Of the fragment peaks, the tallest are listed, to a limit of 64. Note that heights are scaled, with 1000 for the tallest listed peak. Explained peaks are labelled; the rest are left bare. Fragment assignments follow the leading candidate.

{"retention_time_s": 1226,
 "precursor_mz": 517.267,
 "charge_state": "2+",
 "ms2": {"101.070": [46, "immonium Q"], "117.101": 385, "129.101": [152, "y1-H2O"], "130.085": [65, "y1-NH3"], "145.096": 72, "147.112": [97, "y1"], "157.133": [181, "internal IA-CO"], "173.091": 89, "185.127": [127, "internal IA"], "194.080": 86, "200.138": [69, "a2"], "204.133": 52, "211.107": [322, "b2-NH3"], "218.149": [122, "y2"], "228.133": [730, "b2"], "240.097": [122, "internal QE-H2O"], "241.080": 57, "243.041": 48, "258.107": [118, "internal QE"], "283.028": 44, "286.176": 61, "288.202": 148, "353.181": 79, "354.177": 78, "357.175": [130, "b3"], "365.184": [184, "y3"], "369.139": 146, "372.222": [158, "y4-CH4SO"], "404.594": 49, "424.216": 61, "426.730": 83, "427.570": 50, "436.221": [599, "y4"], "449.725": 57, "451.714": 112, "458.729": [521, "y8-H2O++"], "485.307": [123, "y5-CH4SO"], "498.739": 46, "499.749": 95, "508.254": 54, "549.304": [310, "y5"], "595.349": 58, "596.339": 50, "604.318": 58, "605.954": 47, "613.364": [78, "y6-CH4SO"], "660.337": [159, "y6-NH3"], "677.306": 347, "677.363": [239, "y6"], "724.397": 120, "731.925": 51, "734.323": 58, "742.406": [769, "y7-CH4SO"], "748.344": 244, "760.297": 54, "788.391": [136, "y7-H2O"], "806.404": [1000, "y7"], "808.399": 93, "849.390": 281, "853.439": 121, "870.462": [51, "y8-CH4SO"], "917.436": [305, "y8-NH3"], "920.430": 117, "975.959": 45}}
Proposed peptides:
1. VQEQIAM(ox)AK (99%)
Modifications: oxidation on M7; Monoisotopic mass: 1032.5274 Da; Share of listed intensity explained: 65%; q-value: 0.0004; Neutral mass: 1032.519 Da; Order not shown by the fragments: V1-Q2

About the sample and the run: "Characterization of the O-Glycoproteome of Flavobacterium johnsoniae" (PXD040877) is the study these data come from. Sample origin: Flavobacterium johnsoniae UW101. Recorded for this sample: strain: UW101; material: soluble fraction; extract: SDS-PAGE gel bands, trypsin digest. Digestion was done with trypsin. Acquired on Orbitrap Fusion Lumos.